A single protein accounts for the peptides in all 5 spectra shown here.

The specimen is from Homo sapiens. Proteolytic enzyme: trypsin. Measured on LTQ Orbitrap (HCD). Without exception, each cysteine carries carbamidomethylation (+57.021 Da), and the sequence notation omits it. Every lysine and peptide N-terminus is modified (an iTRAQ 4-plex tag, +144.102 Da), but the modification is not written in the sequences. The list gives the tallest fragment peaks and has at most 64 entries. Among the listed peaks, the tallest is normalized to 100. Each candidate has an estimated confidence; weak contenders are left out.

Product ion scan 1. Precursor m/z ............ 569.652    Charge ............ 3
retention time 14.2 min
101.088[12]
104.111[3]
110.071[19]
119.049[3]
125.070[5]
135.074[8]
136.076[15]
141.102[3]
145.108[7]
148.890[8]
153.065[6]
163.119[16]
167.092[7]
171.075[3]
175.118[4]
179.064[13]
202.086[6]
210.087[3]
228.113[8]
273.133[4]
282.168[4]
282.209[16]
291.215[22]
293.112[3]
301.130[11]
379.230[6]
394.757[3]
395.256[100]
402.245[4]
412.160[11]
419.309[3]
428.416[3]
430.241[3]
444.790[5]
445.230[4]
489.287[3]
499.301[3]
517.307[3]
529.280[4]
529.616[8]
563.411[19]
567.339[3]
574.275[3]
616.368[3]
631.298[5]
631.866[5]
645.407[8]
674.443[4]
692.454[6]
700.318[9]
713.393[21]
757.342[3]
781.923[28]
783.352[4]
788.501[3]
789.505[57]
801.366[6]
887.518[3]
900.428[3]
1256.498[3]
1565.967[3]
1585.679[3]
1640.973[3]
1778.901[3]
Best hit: HYEGSTVPEKK
Estimated confidence: secure
Alternative assignments: nothing close
Peak annotations: [(110.071, "imm H"), (136.076, "imm Y"), (145.108, "intact tag"), (282.168, "b1+"), (282.209, "y2++"), (291.215, "y1+"), (293.112, "int YE"), (395.256, "y4++"), (402.245, "int EK"), (444.790, "y5++"), (445.230, "b2+"), (499.301, "int PEK"), (563.411, "y2+"), (567.339, "y8++"), (574.275, "b3+"), (631.298, "b4+"), (631.866, "y9++"), (674.443, "y3-H2O+"), (692.454, "y3+"), (700.318, "b5-H2O+"), (713.393, "y10++"), (789.505, "y4+"), (801.366, "b6-H2O+"), (900.428, "b7-H2O+")]

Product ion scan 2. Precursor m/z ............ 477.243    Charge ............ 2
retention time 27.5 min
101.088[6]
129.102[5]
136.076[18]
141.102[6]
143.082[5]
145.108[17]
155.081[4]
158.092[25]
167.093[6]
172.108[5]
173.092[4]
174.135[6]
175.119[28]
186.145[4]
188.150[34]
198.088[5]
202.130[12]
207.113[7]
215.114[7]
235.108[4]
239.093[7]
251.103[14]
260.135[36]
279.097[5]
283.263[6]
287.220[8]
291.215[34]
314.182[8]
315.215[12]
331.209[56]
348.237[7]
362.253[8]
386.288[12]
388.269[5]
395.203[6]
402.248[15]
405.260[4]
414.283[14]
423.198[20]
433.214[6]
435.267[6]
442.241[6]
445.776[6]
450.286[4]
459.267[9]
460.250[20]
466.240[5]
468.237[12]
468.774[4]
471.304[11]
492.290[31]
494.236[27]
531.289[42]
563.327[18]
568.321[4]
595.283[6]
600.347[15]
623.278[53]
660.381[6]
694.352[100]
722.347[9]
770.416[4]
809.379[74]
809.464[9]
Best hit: DYAEVGR
Estimated confidence: secure
Alternative assignments: nothing close
Peak annotations: [(136.076, "imm Y"), (145.108, "intact tag"), (158.092, "y1-NH3+"), (175.119, "y1+"), (207.113, "int YA-CO"), (215.114, "y2-NH3+"), (235.108, "int YA"), (260.135, "b1+"), (314.182, "y3-NH3+"), (331.209, "y3+"), (395.203, "a2+"), (423.198, "b2+"), (442.241, "y4-H2O+"), (460.250, "y4+"), (466.240, "a3+"), (468.237, "p-H2O++"), (494.236, "b3+"), (531.289, "y5+"), (595.283, "a4+"), (623.278, "b4+"), (694.352, "y6+"), (722.347, "b5+")]

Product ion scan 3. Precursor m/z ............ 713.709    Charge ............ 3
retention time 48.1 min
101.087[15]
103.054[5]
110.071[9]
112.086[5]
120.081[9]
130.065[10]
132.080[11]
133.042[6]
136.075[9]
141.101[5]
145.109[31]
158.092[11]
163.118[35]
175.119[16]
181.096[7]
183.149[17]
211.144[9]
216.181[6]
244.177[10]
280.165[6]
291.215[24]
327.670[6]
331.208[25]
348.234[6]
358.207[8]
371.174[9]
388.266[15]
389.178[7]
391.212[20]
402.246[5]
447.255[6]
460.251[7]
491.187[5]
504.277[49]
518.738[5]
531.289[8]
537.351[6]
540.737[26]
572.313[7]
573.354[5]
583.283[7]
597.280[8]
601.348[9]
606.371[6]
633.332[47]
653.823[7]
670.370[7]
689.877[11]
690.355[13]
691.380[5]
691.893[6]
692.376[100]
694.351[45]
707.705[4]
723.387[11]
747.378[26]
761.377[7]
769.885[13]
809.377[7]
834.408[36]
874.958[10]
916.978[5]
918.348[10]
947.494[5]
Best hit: VM[+15.9949]PICLPSKDYAEVGR
Estimated confidence: secure
Alternative assignments: nothing close
Peak annotations: [(112.086, "imm R-NH3"), (133.042, "imm C(cam)"), (136.075, "imm Y"), (145.109, "intact tag"), (158.092, "y1-NH3+"), (175.119, "y1+"), (216.181, "a1+"), (244.177, "b1+"), (331.208, "y3+"), (371.174, "int PIC"), (391.212, "b2+"), (460.251, "y4+"), (531.289, "y5+"), (537.351, "b4-CH4SO+"), (572.313, "int PSKD"), (573.354, "a4+"), (601.348, "b4+"), (633.332, "y10++"), (689.877, "y11++"), (692.376, "p-CH4SO+++"), (694.351, "y6+"), (707.705, "p-H2O+++"), (723.387, "b10++"), (761.377, "b5+"), (769.885, "y12++"), (809.377, "y7+"), (874.958, "y14++")]

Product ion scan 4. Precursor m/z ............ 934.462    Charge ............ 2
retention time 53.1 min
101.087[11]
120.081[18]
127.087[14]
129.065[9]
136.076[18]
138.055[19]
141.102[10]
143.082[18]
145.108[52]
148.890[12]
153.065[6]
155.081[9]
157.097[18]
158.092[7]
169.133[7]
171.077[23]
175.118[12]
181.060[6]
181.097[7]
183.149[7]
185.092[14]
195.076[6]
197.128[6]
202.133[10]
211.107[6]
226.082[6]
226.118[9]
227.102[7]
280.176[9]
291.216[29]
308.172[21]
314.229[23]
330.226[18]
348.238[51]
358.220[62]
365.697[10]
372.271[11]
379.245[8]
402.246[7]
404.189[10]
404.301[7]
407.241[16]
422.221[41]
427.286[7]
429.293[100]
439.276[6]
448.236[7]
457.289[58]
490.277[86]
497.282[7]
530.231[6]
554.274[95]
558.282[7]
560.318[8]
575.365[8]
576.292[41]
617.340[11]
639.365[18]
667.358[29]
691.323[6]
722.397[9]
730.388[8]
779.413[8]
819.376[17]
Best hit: YVM[+15.9949]LPVADQDQCIR
Estimated confidence: secure
Alternative assignments: nothing close
Peak annotations: [(136.076, "imm Y"), (145.108, "intact tag"), (158.092, "y1-NH3+"), (175.118, "y1+"), (280.176, "a1+"), (308.172, "b1+"), (379.245, "a2+"), (407.241, "b2+"), (448.236, "y3+"), (490.277, "b3-CH4SO+"), (554.274, "b3+"), (558.282, "y4-H2O+"), (576.292, "y4+"), (639.365, "a4+"), (667.358, "b4+"), (691.323, "y5+"), (819.376, "y6+")]

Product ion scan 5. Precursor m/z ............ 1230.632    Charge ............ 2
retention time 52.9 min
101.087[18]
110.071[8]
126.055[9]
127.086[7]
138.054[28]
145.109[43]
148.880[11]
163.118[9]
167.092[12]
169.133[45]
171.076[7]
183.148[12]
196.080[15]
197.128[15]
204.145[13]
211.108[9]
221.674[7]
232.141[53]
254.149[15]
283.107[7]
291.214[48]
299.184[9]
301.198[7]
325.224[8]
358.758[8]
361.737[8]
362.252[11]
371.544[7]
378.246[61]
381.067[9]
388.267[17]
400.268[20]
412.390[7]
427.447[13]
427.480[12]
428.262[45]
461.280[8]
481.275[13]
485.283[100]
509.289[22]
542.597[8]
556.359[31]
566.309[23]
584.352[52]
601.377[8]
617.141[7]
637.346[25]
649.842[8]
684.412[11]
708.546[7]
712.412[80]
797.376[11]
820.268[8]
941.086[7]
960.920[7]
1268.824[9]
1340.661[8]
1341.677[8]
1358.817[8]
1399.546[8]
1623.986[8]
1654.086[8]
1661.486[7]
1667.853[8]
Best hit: SPVGVQPILNEHTFCAGMSK
Estimated confidence: secure
Alternative assignments: nothing close
Peak annotations: [(110.071, "imm H"), (145.109, "intact tag"), (169.133, "int PV-CO"), (197.128, "int PV"), (204.145, "a1+"), (232.141, "b1+"), (254.149, "int PVG"), (291.214, "y1+"), (301.198, "a2+"), (378.246, "y2+"), (400.268, "a3+"), (428.262, "b3+"), (481.275, "int PVGVQ"), (485.283, "b4+"), (509.289, "y3+"), (556.359, "a5+"), (566.309, "y4+"), (584.352, "b5+"), (637.346, "y5+"), (684.412, "a6+"), (712.412, "b6+"), (797.376, "y6+")]

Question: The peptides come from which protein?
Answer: Haptoglobin (HP, P00738).

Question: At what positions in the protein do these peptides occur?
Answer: VMPICLPSKDYAEVGR (262-277), DYAEVGR (271-277), YVMLPVADQDQCIR (298-311), HYEGSTVPEKK (312-322), SPVGVQPILNEHTFCAGMSK (326-345).

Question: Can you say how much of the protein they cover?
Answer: 15% coverage, from 61 of 406 residues.